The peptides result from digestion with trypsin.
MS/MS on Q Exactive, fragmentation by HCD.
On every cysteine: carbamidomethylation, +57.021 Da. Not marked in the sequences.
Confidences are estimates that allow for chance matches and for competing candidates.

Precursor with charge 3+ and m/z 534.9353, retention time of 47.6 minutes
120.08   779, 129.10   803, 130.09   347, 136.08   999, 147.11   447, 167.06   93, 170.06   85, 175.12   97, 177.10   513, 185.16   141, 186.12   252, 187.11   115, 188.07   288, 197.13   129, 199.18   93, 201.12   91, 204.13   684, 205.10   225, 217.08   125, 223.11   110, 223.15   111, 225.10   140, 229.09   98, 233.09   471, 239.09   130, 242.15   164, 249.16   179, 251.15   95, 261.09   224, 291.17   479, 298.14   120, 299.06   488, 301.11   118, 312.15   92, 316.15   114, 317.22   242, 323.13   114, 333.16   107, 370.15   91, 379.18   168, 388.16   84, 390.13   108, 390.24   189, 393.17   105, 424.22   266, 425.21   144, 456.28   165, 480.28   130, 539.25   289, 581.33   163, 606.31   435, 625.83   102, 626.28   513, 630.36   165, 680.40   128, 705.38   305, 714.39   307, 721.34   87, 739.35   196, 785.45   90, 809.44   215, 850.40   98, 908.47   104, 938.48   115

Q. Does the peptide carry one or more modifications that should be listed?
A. Yes - oxidation on M5.

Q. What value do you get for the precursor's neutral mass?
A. The expression (m/z − 1.00728) × 3 evaluates to 1601.784 Da.

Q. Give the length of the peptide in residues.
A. Residue count: 14.

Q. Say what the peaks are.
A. 129.10 -> y1-H2O | 130.09 -> y1-NH3 | 136.08 -> immonium Y | 147.11 -> y1 | 186.12 -> y2-H2O | 187.11 -> y2-NH3 | 204.13 -> y2 | 223.11 -> a2 | 233.09 -> b2-H2O | 291.17 -> y3 | 298.14 -> VSE-H2O internal | 316.15 -> VSE internal | 370.15 -> b3-H2O | 388.16 -> b3 | 390.24 -> y4 | 393.17 -> b6^2+ | 606.31 -> y6 | 705.38 -> y7 | 721.34 -> b6-CH4SO | 938.48 -> y9-NH3

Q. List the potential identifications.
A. YSHIM[Oxidation]HLVSEVSGK
ID confidence: 99%

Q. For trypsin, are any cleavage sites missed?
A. No site was missed.